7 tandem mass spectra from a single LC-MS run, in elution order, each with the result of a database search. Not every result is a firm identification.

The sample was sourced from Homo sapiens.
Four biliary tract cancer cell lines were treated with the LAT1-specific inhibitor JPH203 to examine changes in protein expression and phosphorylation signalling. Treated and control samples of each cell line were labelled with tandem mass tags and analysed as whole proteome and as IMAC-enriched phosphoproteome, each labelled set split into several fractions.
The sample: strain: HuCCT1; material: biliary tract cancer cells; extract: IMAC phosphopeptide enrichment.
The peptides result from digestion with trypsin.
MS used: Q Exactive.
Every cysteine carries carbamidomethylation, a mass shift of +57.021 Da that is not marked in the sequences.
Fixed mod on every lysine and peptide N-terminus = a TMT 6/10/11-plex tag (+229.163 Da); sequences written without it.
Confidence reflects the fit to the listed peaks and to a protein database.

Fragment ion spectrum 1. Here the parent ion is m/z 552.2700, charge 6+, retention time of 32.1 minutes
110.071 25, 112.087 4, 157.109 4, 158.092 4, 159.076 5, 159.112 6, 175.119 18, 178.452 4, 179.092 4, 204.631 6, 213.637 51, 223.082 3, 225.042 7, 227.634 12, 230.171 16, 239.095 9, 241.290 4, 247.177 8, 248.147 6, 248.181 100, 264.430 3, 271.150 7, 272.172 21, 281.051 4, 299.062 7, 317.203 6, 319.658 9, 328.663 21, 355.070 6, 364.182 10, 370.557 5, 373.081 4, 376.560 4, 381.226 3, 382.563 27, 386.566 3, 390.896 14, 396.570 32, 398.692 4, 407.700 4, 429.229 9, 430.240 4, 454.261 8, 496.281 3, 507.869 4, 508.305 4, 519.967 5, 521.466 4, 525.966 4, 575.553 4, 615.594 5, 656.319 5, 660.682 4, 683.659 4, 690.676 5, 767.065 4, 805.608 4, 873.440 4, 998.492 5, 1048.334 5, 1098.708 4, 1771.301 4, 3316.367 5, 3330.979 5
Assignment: HSSDAS[+79.9663]SLLPQNILSQTSRHNDRDYR via the M+2 peak (prob. 20%); alternatively HSSDASS[+79.9663]LLPQNILSQTSRHNDRDYR via the M+2 peak (prob. 20%); alternatively HSSDASSLLPQNILSQTSRHNDRDY[+79.9663]R via the M+2 peak (prob. 5%)
Peak assignments under the best match:
175.119: y1
454.261: b2
227.634: b2^2
271.150: b3^2
656.319: b4
328.663: b4^2
364.182: b5^2
157.109: y1-H2O
158.092: y1-NH3
319.658: b4-H2O^2
398.692: b6-H3PO4^2
110.071: imm. H
112.087: imm. R-NH3
230.171: cleaved tag

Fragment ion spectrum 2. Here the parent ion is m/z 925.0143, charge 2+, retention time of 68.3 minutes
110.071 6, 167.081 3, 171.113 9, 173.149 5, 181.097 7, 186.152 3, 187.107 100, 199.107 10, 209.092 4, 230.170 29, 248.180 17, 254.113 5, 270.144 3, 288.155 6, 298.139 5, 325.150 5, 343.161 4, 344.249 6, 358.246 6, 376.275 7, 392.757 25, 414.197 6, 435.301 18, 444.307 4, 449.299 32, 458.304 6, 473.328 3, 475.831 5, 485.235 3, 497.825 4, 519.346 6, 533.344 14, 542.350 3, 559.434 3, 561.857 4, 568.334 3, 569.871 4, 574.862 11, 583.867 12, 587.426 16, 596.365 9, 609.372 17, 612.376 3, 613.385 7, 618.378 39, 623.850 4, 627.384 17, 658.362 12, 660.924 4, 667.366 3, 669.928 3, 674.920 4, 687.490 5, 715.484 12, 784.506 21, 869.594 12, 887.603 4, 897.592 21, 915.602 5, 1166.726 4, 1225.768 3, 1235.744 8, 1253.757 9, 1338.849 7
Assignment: KQS[+79.9663]LPATSIPTPA (prob. 90%); alternatively KQSLPAT[+79.9663]SIPTPA (prob. 5%)
Matched intensity: 43%
Peak assignments under the best match:
187.107: y2
288.155: y3
587.426: b1
715.484: b2
270.144: y3-H2O
784.506: b3-H3PO4
897.592: b4-H3PO4
533.344: b6-H3PO4^2
1166.726: b7-H3PO4
583.867: b7-H3PO4^2
623.850: b7-H2O^2
1253.757: b8-H3PO4
627.384: b8-H3PO4^2
667.366: b8-H2O^2
559.434: a1
687.490: a2
230.170: cleaved tag

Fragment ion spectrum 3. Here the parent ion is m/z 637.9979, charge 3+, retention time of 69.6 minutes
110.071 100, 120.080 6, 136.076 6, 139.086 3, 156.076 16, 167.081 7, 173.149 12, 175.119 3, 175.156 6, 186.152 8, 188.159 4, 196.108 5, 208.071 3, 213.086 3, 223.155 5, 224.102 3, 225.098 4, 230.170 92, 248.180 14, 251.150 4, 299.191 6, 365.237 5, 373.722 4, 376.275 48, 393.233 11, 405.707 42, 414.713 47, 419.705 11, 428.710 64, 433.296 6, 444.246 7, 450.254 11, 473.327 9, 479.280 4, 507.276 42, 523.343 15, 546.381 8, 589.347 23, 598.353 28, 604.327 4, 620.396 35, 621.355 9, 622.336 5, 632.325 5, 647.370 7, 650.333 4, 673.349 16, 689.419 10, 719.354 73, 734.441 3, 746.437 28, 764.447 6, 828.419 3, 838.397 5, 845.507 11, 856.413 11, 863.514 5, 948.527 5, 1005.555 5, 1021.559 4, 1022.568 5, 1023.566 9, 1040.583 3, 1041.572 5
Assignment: YGGPNHIVGS[+79.9663]PFK via the M+1 peak (prob. 30%)
Peak assignments:
376.275: y1
523.343: y2
620.396: y3
393.233: b1
450.254: b2
507.276: b3
604.327: b4
689.419: y4-H3PO4
746.437: y5-H3PO4
373.722: y5-H3PO4^2
845.507: y6-H3PO4
838.397: b6-NH3
419.705: b6-NH3^2
365.237: a1
479.280: a3
110.071: imm. H
120.080: imm. F
136.076: imm. Y
230.170: cleaved tag

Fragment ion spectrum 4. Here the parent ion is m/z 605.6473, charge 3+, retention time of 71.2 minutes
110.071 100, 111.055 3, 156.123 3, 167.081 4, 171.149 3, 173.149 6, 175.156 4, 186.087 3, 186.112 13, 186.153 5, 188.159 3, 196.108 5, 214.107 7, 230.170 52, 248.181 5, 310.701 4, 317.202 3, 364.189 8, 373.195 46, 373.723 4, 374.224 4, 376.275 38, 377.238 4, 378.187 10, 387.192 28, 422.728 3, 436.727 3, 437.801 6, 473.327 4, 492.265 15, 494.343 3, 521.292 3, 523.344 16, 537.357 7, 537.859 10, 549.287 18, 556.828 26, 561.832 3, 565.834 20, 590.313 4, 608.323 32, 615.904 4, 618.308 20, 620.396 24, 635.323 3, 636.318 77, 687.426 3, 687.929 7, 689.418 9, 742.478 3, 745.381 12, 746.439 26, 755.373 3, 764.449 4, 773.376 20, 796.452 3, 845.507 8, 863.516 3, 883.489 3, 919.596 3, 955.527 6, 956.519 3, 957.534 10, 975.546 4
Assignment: FN[+0.9840]GS[+79.9663]HVVGSPFK (prob. 50%)
Peak assignments:
376.275: y1
523.344: y2
620.396: y3
310.701: y3^2
764.449: y5
863.516: y6
377.238: b1
492.265: b2
549.287: b3
689.418: y4-H2O
746.439: y5-H2O
373.723: y5-H2O^2
845.507: y6-H2O
618.308: b4-H3PO4
755.373: b5-H3PO4
378.187: b5-H3PO4^2
521.292: a3
110.071: imm. H
230.170: cleaved tag

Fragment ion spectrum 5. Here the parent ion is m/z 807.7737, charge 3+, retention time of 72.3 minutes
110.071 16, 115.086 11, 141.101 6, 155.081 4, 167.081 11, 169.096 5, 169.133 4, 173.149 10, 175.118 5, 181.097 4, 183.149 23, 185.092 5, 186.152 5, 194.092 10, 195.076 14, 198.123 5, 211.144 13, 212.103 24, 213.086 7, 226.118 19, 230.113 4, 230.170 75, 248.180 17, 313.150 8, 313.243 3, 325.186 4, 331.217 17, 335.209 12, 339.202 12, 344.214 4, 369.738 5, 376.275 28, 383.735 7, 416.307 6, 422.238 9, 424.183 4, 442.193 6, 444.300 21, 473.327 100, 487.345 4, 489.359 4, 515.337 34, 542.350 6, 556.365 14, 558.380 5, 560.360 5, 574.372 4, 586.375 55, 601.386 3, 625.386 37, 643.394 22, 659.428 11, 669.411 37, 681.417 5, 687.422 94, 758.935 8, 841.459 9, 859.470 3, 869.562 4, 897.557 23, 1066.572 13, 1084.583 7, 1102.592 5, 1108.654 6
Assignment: TIAATPIQTLPQSQST[+79.9663]PK via the M+1 peak (prob. 40%); alternatively TIAATPIQT[+79.9663]LPQSQSTPK via the M+1 peak (prob. 20%); alternatively TIAATPIQTLPQS[+79.9663]Q[+0.9840]STPK (prob. 15%); alternatively TIAATPIQTLPQSQS[+79.9663]TPK via the M+1 peak (prob. 15%)
Peak assignments under the best match:
376.275: y1
473.327: y2
331.217: b1
444.300: b2
515.337: b3
586.375: b4
687.422: b5
897.557: b7
556.365: y3-H3PO4
643.394: y4-H3PO4
669.411: b5-H2O
1108.654: b9-H2O
416.307: a2
487.345: a3
558.380: a4
659.428: a5
869.562: a7
183.149: internal-PI-CO
198.123: internal-PQ-CO
211.144: internal-PI
212.103: internal-QT-H2O
226.118: internal-PQ
230.113: internal-QT
313.150: internal-PQS
339.202: internal-PIQ
230.170: cleaved tag

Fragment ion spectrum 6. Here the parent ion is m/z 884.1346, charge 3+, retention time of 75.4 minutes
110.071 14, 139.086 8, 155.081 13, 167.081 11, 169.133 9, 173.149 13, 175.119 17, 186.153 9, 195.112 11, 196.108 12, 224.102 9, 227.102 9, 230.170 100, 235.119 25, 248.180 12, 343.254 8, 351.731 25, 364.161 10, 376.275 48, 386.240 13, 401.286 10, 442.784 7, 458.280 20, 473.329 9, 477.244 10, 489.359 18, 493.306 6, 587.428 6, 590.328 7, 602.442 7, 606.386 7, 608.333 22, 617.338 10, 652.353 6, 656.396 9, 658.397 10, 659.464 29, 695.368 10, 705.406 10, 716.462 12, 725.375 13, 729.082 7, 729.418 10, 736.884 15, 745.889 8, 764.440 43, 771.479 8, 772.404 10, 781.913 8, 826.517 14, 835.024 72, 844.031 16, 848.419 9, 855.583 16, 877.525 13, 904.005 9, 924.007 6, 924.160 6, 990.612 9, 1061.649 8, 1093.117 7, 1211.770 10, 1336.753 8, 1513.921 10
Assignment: KDS[+79.9663]LESDSSTAIIPHELIR via the M+1 peak (prob. 99%)
Matched intensity: 37%
Peak assignments:
175.119: y1
401.286: y3
764.440: y6
877.525: y7
990.612: y8
1061.649: y9
1336.753: y12
587.428: b1
351.731: b2^2
771.479: b3-H3PO4
386.240: b3-H3PO4^2
442.784: b4-H3PO4^2
608.333: b7-H3PO4^2
695.368: b9-H3PO4^2
745.889: b10-H3PO4^2
364.161: internal-PHE
477.244: internal-IPHE
590.328: internal-PHELI
110.071: imm. H
230.170: cleaved tag

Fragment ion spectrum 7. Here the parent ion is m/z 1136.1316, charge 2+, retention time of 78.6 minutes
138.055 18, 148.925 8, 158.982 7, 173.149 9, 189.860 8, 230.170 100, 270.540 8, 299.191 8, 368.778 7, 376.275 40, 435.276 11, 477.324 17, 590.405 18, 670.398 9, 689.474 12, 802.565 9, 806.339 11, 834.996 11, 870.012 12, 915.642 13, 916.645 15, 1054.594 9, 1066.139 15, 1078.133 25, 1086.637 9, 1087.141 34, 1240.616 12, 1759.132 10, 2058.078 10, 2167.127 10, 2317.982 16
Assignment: S[+79.9663]TSRDRLDDIIVLTK via the M+1 peak (prob. 50%); alternatively STS[+79.9663]RDRLDDIIVLTK via the M+1 peak (prob. 25%); alternatively ST[+79.9663]SRDRLDDIIVLTK via the M+1 peak (prob. 15%)
Peak assignments under the best match:
376.275: y1
477.324: y2
590.405: y3
689.474: y4
802.565: y5
915.642: y6
834.996: y12-NH3^2
1086.637: precursor-H3PO4^2
230.170: cleaved tag
916.645: y6 M+1
1087.141: precursor-H3PO4^2 M+1